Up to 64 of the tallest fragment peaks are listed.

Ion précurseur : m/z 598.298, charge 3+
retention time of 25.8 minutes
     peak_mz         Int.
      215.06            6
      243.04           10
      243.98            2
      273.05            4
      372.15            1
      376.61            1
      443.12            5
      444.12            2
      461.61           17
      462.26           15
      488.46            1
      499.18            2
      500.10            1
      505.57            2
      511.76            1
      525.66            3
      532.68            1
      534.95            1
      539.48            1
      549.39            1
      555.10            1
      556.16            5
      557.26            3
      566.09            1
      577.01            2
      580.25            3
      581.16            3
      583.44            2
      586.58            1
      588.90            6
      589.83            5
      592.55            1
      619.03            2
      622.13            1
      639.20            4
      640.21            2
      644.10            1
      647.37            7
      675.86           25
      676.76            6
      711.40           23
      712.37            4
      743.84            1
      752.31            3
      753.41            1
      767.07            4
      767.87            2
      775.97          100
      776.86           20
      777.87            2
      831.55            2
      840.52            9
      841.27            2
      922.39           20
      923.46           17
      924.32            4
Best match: LEEAGGATSAQIEM[Oxidation]NKK, very likely
Calculated mass: 1791.8673 Da; Matched intensity: 49%; Residues the ladder does not order: G5-A7, T8-K17
Identified fragments: 215.06 -> a2 | 243.04 -> b2 | 443.12 -> b4 | 444.12 -> b4 isotope | 583.44 -> y10++ | 675.86 -> y13++ | 711.40 -> y14++ | 775.97 -> y15++ | 840.52 -> y16++

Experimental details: Protease: trypsin. The technique used to fragment the peptides was CID. MS2 resolution: low (0.5 m/z tolerance).